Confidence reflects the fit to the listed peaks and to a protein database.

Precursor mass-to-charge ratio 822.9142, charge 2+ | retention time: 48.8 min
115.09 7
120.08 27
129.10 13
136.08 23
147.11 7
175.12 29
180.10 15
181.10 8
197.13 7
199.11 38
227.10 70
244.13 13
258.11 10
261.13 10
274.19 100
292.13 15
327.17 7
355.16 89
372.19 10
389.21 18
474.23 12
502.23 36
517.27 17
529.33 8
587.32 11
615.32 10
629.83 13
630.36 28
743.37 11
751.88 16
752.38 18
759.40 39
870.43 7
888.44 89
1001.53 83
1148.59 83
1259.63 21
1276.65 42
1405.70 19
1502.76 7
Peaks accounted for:
mz,ion
175.12,y1 +R
274.19,y2 +V
389.21,y3 +D
517.27,y4 +Q
630.36,y5 +L
759.40,y6 +E
888.44,y7 +E
1001.53,y8 +I
1148.59,y9 +F
1276.65,y10 +Q
1405.70,y11 +E
1502.76,y12 +P
751.88,y12++
372.19,y3-NH3
870.43,y7-H2O
1259.63,y10-NH3
629.83,y10-H2O++
743.37,y12-NH3++
115.09,a2
199.11,PE-CO internal
227.10,PE internal
258.11,EQ internal
355.16,PEQ internal
502.23,PEQF internal
615.32,PEQFI internal
120.08,F immonium
752.38,y12++ 13C
Putative peptide: AAPEQFIEELQDVR
ID confidence: near certain
Mods: none
Theoretical neutral mass: 1643.8155 Da
Matched intensity: 86%
Bonds covered: 12 of 13
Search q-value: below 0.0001
Order not shown by the fragments: none

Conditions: The proteins had been digested by trypsin. Spectra were acquired on Q Exactive.